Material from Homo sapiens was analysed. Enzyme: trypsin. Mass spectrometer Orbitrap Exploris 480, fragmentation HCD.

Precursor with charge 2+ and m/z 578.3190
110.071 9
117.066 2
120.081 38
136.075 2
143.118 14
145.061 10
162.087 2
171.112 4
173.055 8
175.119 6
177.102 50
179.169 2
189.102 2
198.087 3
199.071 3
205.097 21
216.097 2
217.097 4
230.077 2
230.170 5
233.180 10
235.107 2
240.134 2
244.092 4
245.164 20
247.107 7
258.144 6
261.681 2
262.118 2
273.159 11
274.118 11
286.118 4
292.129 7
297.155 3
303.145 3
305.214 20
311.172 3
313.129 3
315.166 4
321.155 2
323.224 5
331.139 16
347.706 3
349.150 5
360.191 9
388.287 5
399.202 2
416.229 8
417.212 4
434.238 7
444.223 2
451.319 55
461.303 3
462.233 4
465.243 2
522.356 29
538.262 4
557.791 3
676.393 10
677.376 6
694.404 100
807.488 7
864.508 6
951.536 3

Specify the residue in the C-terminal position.
The residue is lysine (K).

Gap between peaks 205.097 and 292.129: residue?
The spacing comes out at 87.032. That corresponds to serine (S), residue mass 87.032.

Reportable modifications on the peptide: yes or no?
Yes, the peptide has a TMTpro tag on K9.

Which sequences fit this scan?
GFSGLDGAK[+304.2071]
Confidence: firm, 99%
Also possible: nothing close

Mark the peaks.
117.066 internal-SG-CO, 120.081 Imm-F, 143.118 internal-GL-CO, 145.061 internal-SG, 171.112 internal-GL, 173.055 internal-DG, 177.102 a2+, 205.097 b2+, 217.097 internal-FS-H2O, 235.107 internal-FS, 240.134 internal-SGL-H2O, 244.092 internal-DGA, 258.144 internal-SGL, 274.118 b3-H2O+, 292.129 b3+, 305.214 whole tag, 321.155 a4+, 331.139 b4-H2O+, 347.706 y4++, 349.150 b4+, 434.238 a5+, 444.223 b5-H2O+, 451.319 y1+, 462.233 b5+, 522.356 y2+, 676.393 y4-H2O+, 677.376 y4-NH3+, 694.404 y4+, 807.488 y5+, 864.508 y6+, 951.536 y7+

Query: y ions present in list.
y1, y2, y4, y5, y6 and y7.